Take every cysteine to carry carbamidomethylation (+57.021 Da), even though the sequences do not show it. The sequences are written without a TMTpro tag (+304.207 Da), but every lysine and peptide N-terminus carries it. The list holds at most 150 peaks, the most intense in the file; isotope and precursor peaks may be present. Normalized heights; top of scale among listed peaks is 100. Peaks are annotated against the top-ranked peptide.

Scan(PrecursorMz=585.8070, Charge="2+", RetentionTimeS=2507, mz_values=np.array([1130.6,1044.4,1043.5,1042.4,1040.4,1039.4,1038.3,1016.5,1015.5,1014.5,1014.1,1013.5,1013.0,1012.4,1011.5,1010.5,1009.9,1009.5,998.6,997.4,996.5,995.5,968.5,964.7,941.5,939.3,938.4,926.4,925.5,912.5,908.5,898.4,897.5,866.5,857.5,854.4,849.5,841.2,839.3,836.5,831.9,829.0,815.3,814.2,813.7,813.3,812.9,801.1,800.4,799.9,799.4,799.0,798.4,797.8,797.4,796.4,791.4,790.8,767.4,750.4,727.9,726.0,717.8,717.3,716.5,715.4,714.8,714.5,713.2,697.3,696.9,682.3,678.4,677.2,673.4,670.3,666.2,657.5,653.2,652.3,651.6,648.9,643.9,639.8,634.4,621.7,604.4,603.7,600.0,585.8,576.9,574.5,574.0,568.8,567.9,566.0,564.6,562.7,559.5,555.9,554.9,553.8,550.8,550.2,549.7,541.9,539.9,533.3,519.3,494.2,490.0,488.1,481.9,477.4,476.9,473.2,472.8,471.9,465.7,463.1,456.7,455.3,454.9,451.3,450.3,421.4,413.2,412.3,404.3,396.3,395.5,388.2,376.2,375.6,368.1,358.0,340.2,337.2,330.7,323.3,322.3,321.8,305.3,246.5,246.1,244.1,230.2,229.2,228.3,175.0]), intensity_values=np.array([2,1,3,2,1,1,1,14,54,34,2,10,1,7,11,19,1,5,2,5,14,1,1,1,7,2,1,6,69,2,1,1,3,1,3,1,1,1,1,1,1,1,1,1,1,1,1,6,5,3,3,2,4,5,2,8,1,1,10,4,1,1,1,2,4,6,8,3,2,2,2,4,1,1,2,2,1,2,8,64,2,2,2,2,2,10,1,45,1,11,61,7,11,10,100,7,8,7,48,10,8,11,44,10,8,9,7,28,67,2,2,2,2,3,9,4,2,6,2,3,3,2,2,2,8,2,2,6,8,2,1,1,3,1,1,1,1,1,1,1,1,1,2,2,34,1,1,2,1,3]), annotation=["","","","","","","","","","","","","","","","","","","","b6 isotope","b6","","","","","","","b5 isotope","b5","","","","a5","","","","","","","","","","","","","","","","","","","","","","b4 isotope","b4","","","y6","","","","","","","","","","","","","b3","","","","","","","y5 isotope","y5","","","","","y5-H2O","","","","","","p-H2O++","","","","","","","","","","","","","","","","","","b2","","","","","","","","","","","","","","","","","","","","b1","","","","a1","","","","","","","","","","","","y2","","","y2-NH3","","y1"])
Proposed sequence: VDYNEAR
Certainty: 99%
Next best: none
Modified residues: only the fixed ones
Elemental formula: C44[13C]7H80N12[15N]2O17
Monoisotopic mass: 1169.6001 Da
Precursor error: -0.6 ppm
Explained intensity: 33%
Stretches of unproven order: none

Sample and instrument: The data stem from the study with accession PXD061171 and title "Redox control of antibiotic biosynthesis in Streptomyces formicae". The material is from Streptomyces formicae. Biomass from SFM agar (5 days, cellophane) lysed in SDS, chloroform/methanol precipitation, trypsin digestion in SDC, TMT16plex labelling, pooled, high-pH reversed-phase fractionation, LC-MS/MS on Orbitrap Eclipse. Digestion protease: trypsin. Data were collected with CID fragmentation on Orbitrap Eclipse. The fragment scans are low resolution (about ±0.5 m/z).